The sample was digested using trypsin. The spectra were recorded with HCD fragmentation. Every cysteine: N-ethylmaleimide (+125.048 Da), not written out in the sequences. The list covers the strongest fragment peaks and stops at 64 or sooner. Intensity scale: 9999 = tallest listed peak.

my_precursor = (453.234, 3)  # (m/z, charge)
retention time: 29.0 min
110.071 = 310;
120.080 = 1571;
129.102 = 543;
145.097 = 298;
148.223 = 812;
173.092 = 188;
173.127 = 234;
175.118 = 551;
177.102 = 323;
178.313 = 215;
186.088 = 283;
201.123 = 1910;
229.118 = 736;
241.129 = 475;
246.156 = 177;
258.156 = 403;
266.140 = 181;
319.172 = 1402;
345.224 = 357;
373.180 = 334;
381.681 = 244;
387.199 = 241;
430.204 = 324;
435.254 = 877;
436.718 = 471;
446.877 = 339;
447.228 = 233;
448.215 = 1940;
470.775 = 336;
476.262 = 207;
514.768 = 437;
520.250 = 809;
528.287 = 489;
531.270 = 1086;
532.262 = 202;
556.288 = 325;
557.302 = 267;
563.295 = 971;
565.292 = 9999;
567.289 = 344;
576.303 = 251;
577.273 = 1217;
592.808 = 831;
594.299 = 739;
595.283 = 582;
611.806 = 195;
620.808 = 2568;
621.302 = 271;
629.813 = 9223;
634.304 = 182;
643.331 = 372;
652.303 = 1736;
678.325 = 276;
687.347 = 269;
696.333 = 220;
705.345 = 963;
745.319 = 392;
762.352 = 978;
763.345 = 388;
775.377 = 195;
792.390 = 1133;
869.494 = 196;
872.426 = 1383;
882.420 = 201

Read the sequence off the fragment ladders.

The precursor m/z of 453.234 at charge 3+ translates to a neutral mass of 1356.680 Da.

y ladder from the C-terminus, baseline water + proton = 19.018:
y1 175.118: +156.100 = R
y2 246.156: +71.038 = A
y3 345.224: +99.068 = V
y4 476.262: +131.038 = M
y5 563.295: +87.033 = S
y6 678.325: +115.030 = D
y7 775.377: +97.052 = P
y8 872.426: +97.049 = P
Last y -> MH+ (whole peptide): 485.26 = a gap that this step does not resolve

Reading, N- to C-terminus: [485.26]PPDSMVAR (unresolved stretches are given as masses).

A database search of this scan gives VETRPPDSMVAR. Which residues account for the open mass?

The gap of 485.26 is VETR, calculated 485.260.
Its calculated mass is 1356.682 Da, and the precursor gives 1356.680.

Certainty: 99%
Ion assignments:
- y1, 175.118
- a2, 201.123
- b2, 229.118
- y2, 246.156
- int. TR, 258.156
- y3, 345.224
- int. ETR, 387.199
- y8^2+, 436.718
- precursor-H2O^3+, 447.228
- y4, 476.262
- y9^2+, 514.768
- y10-H2O^2+, 556.288
- y5, 563.295
- y10^2+, 565.292
- y11-H2O^2+, 620.808
- y11-NH3^2+, 621.302
- y11^2+, 629.813
- y6, 678.325
- y7, 775.377
- y8, 872.426
Likely also present: RESFGQGFEGSR [z=3] - y3 319.172, b3 373.180, y4 448.215, b4 520.250, b5 577.273, y5 595.283, y6 652.303, b7 762.352